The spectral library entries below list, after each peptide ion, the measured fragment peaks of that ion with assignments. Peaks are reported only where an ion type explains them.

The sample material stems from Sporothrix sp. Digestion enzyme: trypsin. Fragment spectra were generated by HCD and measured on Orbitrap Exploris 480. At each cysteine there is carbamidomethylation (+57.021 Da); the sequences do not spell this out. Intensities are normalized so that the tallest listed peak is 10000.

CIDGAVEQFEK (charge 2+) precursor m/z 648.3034
#1 120.08(4601) <Imm-F>
#2 129.10(6726) <y1-H2O>
#3 130.09(1180) <y1-NH3>
#4 133.04(2429) <a1>
#5 147.11(2549) <y1>
#6 228.14(541) <int. GAV>
#7 244.09(1055) <int. DGA>
#8 246.13(10000) <a2>
#9 258.15(730) <y2-H2O>
#10 274.12(754) <b2>
#11 300.16(499) <int. AVE>
#12 343.16(664) <int. DGAV>
#13 389.15(642) <b3>
#14 423.23(804) <y3>
#15 533.27(589) <y4-H2O>
#16 551.28(901) <y4>
#17 680.33(945) <y5>
#18 779.40(884) <y6>
#19 850.42(690) <y7>
#20 907.45(1275) <y8>
#21 1005.47(505) <y9-NH3>
#22 1022.48(3226) <y9>
ID confidence: 99%

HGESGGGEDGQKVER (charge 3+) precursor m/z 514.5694
#1 129.11(892) <Imm-R>
#2 159.08(2679) <int. GE-CO>
#3 167.09(2006) <a2>
#4 175.12(10000) <y1>
#5 187.07(3356) <int. GE>
#6 195.09(7977) <b2>
#7 244.09(1409) <int. GGE>
#8 304.16(3998) <y2>
#9 306.12(1645) <b3-H2O>
#10 324.13(2973) <b3>
#11 350.19(1992) <y6-NH3++>
#12 358.71(4619) <y6++>
#13 403.23(9497) <y3>
#14 416.21(1827) <y7++>
#15 508.57(3173) <precursor-H2O+++>
#16 508.90(4878) <precursor-NH3+++>
#17 525.20(3062) <b6>
#18 531.33(8960) <y4>
#19 582.23(4379) <b7>
#20 609.79(4835) <y12++>
#21 665.31(1933) <y13-H2O++>
#22 684.30(1686) <b14++>
#23 702.82(4356) <y14++>
#24 711.27(2789) <b8>
#25 716.41(4565) <y6>
#26 826.30(3511) <b9>
#27 831.43(6303) <y7>
ID confidence: 99%